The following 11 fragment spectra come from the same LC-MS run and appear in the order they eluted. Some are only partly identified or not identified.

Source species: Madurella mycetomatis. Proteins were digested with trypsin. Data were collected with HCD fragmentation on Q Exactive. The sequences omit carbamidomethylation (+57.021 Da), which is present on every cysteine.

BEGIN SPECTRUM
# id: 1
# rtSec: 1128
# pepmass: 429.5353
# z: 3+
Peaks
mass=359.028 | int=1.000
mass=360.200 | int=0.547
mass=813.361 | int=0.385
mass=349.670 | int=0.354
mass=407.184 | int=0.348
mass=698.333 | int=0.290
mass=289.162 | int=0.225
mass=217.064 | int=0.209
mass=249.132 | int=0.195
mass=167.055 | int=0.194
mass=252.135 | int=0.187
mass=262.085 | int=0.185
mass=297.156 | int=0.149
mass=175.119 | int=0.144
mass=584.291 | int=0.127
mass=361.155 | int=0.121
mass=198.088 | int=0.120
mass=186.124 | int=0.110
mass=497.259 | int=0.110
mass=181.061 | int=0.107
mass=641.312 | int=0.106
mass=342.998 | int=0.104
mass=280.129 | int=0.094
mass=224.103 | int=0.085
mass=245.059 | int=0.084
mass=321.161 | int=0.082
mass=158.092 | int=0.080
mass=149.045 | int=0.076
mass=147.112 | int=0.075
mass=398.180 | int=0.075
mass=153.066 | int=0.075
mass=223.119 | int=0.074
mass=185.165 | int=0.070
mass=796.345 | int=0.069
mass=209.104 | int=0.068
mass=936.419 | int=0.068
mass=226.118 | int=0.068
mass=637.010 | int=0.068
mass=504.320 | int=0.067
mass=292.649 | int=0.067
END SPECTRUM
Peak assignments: -
Interpretation: no peptide assigned

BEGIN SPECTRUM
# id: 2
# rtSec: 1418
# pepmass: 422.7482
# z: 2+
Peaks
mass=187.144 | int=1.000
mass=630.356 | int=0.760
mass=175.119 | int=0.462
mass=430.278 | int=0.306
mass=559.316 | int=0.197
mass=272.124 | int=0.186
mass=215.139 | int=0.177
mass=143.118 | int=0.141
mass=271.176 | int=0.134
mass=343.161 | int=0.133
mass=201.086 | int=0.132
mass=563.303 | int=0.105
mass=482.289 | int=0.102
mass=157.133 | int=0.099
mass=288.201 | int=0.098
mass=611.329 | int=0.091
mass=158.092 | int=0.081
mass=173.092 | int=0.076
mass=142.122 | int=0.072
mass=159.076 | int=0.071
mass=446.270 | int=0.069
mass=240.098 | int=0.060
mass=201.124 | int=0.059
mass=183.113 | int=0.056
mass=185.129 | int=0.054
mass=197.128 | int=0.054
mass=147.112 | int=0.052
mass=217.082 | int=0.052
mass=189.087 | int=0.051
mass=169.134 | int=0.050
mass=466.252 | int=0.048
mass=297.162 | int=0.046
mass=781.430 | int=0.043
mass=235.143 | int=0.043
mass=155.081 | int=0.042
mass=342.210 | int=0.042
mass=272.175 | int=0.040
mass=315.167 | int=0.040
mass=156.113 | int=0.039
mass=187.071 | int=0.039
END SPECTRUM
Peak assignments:
* 175.12 = y1
* 430.28 = y4
* 559.32 = y5
* 630.36 = y6
* 215.14 = b2
* 158.09 = y1-NH3
* 342.21 = y3-NH3
* 197.13 = b2-H2O
* 187.14 = a2
* 155.08 = internal TA-H2O
* 157.13 = internal AI-CO
* 173.09 = internal TA
* 185.13 = internal AI
* 201.09 = internal AE
* 272.12 = internal AEA
Interpretation: LTAEAIAR
Certainty: 75%

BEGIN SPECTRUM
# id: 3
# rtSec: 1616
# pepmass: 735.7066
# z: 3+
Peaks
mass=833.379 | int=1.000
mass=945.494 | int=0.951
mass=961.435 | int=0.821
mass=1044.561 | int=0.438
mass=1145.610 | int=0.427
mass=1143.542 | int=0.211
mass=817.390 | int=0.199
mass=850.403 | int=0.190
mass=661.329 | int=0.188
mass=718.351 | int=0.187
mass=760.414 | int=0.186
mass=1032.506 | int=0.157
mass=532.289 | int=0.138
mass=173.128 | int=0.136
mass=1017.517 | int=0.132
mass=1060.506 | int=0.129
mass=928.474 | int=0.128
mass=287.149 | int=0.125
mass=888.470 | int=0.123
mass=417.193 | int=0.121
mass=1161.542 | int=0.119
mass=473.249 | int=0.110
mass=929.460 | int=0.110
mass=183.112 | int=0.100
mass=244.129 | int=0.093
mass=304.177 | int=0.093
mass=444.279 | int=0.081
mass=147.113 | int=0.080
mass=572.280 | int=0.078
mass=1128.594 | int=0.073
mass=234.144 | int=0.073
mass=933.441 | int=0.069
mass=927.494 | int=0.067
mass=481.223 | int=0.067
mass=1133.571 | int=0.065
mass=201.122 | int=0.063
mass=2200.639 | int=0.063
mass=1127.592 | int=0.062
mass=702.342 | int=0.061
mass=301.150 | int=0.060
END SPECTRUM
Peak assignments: -
Interpretation: no reliable match

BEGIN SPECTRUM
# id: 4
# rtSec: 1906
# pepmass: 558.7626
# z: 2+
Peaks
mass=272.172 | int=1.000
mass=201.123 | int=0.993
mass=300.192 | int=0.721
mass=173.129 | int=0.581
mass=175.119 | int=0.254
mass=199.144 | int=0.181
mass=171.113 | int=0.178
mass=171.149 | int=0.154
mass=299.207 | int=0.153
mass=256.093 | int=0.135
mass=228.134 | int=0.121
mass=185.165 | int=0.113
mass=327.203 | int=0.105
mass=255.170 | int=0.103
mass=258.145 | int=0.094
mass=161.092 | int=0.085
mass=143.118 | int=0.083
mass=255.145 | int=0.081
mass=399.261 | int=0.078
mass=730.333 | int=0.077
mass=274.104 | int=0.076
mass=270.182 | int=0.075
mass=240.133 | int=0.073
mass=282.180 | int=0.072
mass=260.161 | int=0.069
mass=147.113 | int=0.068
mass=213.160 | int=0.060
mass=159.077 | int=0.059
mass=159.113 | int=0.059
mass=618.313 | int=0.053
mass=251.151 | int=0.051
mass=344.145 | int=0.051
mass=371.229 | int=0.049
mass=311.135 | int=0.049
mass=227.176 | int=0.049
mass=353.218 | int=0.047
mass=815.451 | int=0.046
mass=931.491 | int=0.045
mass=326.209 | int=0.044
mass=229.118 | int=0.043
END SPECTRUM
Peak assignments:
* 175.12 = y1
* 272.17 = y2
* 159.08 = b2
* 274.10 = b3
* 730.33 = b7
* 255.15 = y2-NH3
* 256.09 = b3-H2O
* 344.15 = internal DLD
Interpretation: ASDLDDLDPR
Certainty: 85%
Explained intensity: 27%
Bond coverage: 5 of 9
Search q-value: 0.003
Protein's organism: Madurella mycetomatis

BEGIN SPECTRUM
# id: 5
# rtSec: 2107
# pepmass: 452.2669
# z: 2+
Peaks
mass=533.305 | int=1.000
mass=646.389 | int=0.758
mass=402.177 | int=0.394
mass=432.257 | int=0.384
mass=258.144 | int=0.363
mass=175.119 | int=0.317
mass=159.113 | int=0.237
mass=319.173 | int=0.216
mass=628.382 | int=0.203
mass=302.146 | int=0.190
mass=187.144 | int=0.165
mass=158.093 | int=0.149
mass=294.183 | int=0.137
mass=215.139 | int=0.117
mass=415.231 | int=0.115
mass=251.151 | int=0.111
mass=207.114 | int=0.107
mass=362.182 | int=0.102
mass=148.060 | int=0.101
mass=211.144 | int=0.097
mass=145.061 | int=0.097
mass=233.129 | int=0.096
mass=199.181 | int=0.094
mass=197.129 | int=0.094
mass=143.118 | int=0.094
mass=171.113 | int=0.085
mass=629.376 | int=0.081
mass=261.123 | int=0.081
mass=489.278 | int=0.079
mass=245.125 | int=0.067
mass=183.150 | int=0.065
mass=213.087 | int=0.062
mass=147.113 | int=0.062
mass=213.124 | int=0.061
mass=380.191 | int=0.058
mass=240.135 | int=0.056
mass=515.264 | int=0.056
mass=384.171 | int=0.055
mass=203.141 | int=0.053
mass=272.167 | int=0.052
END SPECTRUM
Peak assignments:
* 175.12 = y1
* 432.26 = y4
* 533.31 = y5
* 646.39 = y6
* 171.11 = b2
* 258.14 = b3
* 158.09 = y1-NH3
* 415.23 = y4-NH3
* 628.38 = y6-H2O
* 240.14 = b3-H2O
* 143.12 = a2
* 145.06 = internal SG
* 187.14 = internal LT-CO
* 197.13 = internal LT-H2O
* 215.14 = internal LT
Interpretation: AVSLTSGLR
Certainty: 85%
Explained intensity: 60%
Bond coverage: 5 of 8
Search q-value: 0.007
Protein's organism: Madurella mycetomatis

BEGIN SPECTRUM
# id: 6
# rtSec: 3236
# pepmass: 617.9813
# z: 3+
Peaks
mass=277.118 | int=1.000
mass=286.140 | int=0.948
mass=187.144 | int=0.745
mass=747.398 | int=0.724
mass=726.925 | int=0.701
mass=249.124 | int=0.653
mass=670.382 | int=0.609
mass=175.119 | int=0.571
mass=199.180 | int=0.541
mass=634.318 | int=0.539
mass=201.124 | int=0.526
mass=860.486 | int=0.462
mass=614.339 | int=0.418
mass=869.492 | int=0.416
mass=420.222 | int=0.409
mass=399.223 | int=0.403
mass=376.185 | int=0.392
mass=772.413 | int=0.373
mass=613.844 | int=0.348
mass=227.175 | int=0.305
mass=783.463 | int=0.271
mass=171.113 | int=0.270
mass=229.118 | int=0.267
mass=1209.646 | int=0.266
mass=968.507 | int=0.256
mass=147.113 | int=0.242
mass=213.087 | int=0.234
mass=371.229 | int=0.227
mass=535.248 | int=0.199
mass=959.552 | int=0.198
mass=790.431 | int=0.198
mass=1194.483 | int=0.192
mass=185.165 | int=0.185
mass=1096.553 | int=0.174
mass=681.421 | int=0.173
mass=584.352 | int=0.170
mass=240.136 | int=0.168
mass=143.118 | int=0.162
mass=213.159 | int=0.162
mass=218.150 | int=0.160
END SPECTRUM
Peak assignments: -
Interpretation: unknown

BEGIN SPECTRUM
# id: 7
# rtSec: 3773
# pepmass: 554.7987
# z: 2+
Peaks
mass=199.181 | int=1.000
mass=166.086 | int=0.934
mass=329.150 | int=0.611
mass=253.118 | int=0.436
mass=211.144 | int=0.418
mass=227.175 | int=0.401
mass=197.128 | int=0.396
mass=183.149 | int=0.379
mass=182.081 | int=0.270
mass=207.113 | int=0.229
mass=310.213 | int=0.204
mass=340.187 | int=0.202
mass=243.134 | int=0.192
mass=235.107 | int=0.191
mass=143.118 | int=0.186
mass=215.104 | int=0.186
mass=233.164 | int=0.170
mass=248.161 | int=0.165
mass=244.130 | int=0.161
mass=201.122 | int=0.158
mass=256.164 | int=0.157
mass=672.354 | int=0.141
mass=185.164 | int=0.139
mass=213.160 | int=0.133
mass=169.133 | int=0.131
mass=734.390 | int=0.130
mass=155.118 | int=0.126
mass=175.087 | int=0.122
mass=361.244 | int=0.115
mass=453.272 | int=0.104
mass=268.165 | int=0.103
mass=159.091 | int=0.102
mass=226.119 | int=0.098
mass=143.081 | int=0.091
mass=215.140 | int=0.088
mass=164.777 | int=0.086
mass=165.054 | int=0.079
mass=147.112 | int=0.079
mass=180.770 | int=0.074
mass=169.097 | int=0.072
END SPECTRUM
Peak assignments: -
Interpretation: not identified

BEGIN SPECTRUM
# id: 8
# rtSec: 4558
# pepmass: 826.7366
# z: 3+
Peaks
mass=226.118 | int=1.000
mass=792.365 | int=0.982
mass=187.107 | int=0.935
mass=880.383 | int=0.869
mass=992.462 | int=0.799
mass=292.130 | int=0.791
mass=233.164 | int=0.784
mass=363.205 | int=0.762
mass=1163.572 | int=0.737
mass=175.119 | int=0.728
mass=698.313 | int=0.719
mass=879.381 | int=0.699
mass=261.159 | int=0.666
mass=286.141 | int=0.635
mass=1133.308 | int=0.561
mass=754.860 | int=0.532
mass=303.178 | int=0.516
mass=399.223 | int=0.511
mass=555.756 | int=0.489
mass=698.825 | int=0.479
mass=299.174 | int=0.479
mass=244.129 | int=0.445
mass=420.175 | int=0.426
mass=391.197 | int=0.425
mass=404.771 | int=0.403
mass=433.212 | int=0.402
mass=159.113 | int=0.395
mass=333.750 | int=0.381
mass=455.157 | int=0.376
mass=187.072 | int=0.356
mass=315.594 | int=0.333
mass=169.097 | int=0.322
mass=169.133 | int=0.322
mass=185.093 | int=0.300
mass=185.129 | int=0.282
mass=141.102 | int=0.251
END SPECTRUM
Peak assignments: -
Interpretation: not identified

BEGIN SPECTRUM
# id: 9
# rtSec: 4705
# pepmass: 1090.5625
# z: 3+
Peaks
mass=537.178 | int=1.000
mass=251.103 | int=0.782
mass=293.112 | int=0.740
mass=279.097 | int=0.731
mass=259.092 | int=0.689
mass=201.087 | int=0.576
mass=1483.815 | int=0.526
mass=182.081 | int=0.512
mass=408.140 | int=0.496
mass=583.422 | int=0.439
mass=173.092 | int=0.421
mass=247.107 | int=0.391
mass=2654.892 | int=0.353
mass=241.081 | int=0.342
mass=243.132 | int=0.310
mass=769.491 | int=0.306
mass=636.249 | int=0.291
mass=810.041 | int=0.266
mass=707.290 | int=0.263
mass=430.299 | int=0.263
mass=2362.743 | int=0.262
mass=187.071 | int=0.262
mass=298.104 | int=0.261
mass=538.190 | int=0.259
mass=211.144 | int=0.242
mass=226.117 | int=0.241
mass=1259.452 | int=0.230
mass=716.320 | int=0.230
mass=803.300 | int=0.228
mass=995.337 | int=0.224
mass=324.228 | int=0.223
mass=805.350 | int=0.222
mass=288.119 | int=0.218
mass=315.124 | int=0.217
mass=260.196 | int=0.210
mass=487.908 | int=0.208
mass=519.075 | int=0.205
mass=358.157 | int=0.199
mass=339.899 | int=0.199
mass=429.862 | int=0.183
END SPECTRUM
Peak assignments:
* 260.20 = y2
* 583.42 = y5
* 769.49 = y6
* 1483.82 = y13
* 315.12 = b4
Interpretation: GGAEGEDQYVIKPQNTVPSLNTSDWPLLLK
Certainty: 60%

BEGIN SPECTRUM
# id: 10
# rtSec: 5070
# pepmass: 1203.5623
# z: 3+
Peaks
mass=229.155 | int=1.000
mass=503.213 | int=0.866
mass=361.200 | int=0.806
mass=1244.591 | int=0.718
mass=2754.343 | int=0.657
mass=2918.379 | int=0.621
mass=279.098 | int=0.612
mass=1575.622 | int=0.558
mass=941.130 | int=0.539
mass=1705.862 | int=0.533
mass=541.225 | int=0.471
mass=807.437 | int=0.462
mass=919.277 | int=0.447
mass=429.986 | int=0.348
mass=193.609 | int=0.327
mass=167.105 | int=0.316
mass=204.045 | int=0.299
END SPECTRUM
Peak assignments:
* 361.20 = y2
* 1244.59 = y10
* 503.21 = b4
Interpretation: (-17.03)-QLYDIYDEESKQLEPWKESPSEIVQDDWR
Certainty: 60%

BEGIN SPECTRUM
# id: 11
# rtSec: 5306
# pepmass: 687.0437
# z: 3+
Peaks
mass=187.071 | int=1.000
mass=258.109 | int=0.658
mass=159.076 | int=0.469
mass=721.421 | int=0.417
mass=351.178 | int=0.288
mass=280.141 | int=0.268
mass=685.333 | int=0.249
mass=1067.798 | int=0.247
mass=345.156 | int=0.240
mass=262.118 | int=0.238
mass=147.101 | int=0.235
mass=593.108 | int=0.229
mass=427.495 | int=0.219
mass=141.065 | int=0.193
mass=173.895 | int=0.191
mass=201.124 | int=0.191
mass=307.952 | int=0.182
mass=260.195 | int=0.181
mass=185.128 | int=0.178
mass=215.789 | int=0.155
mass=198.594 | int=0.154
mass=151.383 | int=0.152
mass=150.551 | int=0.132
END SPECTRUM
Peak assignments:
* 260.20 = y2
* 721.42 = y6
* 187.07 = b2
* 258.11 = b3
* 159.08 = a2
* 185.13 = internal AL
* 201.12 = internal TV
* 262.12 = internal FN
* 280.14 = internal AAH
* 351.18 = internal AAAH
Interpretation: GEALAAAHIYELVFNTVIK
Certainty: 60%